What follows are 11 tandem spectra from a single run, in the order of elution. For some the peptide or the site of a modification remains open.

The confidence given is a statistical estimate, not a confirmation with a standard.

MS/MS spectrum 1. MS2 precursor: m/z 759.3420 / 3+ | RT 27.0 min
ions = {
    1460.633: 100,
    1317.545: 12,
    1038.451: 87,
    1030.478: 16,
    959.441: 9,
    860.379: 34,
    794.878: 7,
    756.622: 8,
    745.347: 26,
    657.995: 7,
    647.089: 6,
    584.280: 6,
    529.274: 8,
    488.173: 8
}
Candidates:
* SIGAEDDKPSAMDVDSENGNPK (fairly high)
Fragment assignments: y14+ at 1460.63, y20++ at 1038.45, y8+ at 860.38, y7+ at 745.35, b13+ at 1317.55, y9+ at 959.44, y5+ at 529.27, y15++ at 794.88

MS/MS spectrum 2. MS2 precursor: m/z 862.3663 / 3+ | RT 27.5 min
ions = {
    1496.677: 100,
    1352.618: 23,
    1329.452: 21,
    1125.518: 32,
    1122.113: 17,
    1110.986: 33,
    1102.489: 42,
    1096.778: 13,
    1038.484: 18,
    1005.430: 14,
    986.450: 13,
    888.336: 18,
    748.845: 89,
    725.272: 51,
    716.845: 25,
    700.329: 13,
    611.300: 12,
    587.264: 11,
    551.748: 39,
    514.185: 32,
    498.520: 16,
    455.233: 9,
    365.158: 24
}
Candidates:
* NSYPNPADDDPPEAPEDSM[Oxidation]HGVSK (low)
Fragment assignments: y14+ at 1496.68, y14++ at 748.85, y10+ at 1102.49, y10++ at 551.75, y21++ at 1110.99, y14-CH4SO++ at 716.85, y10-CH4SO+ at 1038.48, y9+ at 1005.43, y11++ at 587.26

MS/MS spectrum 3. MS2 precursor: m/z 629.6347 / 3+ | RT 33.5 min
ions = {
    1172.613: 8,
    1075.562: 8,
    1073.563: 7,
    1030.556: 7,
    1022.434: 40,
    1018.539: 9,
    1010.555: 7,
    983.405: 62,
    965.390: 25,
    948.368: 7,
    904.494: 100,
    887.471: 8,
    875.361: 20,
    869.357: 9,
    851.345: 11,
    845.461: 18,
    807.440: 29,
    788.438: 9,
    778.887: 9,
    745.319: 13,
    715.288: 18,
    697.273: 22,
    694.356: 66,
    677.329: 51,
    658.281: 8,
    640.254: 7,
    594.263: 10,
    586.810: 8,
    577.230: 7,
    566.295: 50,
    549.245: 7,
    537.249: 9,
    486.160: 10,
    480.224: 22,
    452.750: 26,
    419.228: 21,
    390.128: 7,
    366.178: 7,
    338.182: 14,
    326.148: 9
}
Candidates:
* SGGGMGGPGGPGNPLQFGQSK (fairly high)
Fragment assignments: y8+ at 904.49, y6+ at 694.36, b13+ at 983.41, y6-NH3+ at 677.33, y5+ at 566.30, y7+ at 807.44, y8++ at 452.75, b13-H2O+ at 965.39, internal PGGPGN at 480.22, b10-H2O+ at 697.27, y4+ at 419.23, b10+ at 715.29, b12-H2O+ at 851.35, internal GPGN at 326.15, b12+ at 869.36, y9+ at 1018.54, y11+ at 1172.61, y10+ at 1075.56, y8-NH3+ at 887.47, y11++ at 586.81, internal PGNP at 366.18, b9-H2O+ at 640.25

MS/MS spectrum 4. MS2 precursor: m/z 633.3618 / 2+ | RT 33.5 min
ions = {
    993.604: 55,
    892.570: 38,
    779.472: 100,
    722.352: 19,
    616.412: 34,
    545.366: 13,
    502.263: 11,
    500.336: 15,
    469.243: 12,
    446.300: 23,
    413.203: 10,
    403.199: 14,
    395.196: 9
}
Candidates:
* SGQTLYAVSVIK (fairly high)
Fragment assignments: y7+ at 779.47, y9+ at 993.60, y6+ at 616.41, y4+ at 446.30, y5+ at 545.37, b5-H2O+ at 469.24

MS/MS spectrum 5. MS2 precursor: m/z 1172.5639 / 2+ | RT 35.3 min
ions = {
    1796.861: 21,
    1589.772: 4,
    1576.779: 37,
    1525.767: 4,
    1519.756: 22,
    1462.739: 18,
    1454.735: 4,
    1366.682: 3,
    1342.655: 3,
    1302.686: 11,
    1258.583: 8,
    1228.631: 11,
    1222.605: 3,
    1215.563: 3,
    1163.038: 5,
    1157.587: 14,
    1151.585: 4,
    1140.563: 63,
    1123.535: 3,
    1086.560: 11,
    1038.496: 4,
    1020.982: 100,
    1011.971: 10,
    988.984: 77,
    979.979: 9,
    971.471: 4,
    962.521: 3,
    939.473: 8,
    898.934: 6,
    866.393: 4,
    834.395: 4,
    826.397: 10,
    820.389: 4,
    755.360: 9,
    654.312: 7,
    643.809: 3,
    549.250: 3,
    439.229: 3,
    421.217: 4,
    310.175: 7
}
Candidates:
* FGVPM[Oxidation]GYGGPHAAFLATSQEYK (high)
Fragment assignments: y19++ at 1020.98, y19-CH4SO++ at 988.98, y10-NH3+ at 1140.56, y15+ at 1576.78, y14+ at 1519.76, y17+ at 1796.86, y13+ at 1462.74, y10+ at 1157.59, y9+ at 1086.56, y11+ at 1228.63, y19-H2O++ at 1011.97, y7+ at 826.40, y6+ at 755.36, b13+ at 1258.58, y8+ at 939.47, y2+ at 310.18, y5+ at 654.31, y17++ at 898.93, b16+ at 1589.77, b16-CH4SO+ at 1525.77, b15-CH4SO+ at 1454.74, b12-CH4SO+ at 1123.54

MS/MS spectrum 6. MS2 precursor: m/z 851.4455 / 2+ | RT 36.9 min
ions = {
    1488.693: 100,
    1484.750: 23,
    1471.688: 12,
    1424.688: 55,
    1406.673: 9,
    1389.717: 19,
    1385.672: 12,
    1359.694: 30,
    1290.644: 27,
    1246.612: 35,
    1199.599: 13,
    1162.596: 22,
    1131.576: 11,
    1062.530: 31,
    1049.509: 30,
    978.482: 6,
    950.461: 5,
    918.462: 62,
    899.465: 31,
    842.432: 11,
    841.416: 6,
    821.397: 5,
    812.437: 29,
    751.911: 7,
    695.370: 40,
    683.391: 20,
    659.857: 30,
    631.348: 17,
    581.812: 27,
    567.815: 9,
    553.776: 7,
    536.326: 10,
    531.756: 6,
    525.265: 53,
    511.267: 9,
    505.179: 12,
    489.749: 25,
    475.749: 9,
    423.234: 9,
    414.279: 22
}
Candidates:
* TGAIIDEEVRDWVAK (fairly high)
Fragment assignments: y10+ at 1246.61, y11+ at 1359.69, b13+ at 1484.75, b11+ at 1199.60, b12+ at 1385.67, parent-H2O++ at 842.43, y9+ at 1131.58
Probably co-isolated: LVAYHEAGHALVGALMPEYDPVAK, charge 3, m/z 851.11; its peaks: y8+ at 918.46, b9+ at 978.48, y12+ at 1290.64, y13+ at 1389.72

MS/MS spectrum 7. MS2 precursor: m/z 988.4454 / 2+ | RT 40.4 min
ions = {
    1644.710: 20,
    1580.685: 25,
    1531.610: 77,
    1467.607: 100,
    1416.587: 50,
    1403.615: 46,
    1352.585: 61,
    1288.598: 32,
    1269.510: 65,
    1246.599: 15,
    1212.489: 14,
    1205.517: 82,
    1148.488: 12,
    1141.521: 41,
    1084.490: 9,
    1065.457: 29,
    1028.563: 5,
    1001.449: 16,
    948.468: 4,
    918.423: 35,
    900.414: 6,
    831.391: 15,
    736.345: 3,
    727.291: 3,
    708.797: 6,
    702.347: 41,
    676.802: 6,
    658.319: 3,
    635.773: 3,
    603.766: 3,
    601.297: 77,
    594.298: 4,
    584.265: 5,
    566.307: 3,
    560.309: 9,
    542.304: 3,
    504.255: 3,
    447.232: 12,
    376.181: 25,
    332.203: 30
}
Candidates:
* LAFLDFGM[Oxidation]M[Oxidation]SETPEEAR (high)
Fragment assignments: y13-CH4SO+ at 1467.61, y11-CH4SO+ at 1205.52, y5+ at 601.30, y13+ at 1531.61, y11+ at 1269.51, y12-CH4SO+ at 1352.59, y12+ at 1416.59, y6+ at 702.35, y8+ at 918.42, b3+ at 332.20, y9+ at 1065.46, y14+ at 1644.71, y7+ at 831.39, y10+ at 1212.49, b5+ at 560.31, y8-H2O+ at 900.41, y12-CH4SO++ at 676.80, y12++ at 708.80, y5-NH3+ at 584.27, b5-H2O+ at 542.30

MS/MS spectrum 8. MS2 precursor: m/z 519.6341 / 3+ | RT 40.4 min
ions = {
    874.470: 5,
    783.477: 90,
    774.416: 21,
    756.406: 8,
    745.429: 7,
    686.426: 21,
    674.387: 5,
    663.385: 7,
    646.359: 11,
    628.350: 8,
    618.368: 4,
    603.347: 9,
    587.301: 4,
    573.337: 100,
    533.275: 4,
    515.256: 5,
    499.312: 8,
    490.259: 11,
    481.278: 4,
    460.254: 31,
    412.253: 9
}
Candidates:
* LGIQSFQPILVEGR (fairly high)
Fragment assignments: y5+ at 573.34, y7+ at 783.48, y4+ at 460.25, b7+ at 774.42, y6+ at 686.43, b6+ at 646.36, b4+ at 412.25, b7-H2O+ at 756.41, b6-H2O+ at 628.35, b5-H2O+ at 481.28, a6+ at 618.37

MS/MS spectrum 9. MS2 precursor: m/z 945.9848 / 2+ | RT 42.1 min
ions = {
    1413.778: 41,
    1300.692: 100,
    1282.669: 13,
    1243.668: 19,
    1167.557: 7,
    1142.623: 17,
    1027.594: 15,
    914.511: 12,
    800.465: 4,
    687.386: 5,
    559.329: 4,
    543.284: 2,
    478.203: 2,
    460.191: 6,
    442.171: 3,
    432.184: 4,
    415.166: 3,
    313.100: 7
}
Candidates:
* ENSFLGTDINLQELAAR (high)
Fragment assignments: y12+ at 1300.69, y13+ at 1413.78, y11+ at 1243.67, y10+ at 1142.62, y9+ at 1027.59, y8+ at 914.51, y6+ at 687.39, y7+ at 800.47

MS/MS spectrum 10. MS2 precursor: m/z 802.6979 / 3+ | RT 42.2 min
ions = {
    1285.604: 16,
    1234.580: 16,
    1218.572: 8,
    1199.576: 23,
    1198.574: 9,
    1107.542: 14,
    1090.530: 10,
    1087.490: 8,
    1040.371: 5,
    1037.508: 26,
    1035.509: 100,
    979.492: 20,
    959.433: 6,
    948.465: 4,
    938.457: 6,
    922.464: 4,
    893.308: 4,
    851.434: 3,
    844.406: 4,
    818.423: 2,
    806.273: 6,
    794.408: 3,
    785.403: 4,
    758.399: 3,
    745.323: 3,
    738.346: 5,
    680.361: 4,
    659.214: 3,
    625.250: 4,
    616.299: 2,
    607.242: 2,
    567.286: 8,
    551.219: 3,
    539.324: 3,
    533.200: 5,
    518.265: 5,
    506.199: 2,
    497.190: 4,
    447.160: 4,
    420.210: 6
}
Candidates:
* ENM[Oxidation]GDNFSFLQQGQNLFSEGK (fairly high)
Fragment assignments: y9+ at 979.49, y10+ at 1107.54, y10-NH3+ at 1090.53, y5+ at 567.29, y11-NH3+ at 1218.57, y4+ at 420.21, b7-H2O+ at 806.27, b9-H2O+ at 1040.37, y8+ at 922.46, b8-H2O+ at 893.31, y6+ at 680.36, y7+ at 794.41, b6-H2O+ at 659.21

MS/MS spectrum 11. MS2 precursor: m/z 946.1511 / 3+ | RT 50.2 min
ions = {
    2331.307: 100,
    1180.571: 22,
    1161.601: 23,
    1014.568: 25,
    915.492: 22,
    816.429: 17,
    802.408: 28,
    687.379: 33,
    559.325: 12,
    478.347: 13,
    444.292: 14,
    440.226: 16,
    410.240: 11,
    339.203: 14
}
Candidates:
* ANGIEALFPIQASTFDM[Oxidation]VLDGADLVGR (fairly high)
Fragment assignments: y7+ at 687.38, y8+ at 802.41, y10+ at 1014.57, y11+ at 1161.60, y9+ at 915.49, b8+ at 816.43, internal PIQ at 339.20, y4+ at 444.29, y5+ at 559.33, internal PIQA at 410.24

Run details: Source species: Arabidopsis thaliana. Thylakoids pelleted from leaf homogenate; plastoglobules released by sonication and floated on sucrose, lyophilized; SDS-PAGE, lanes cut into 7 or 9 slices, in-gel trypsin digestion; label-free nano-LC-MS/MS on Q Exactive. Protease for the digest: trypsin. Mass spectrometer: Q Exactive.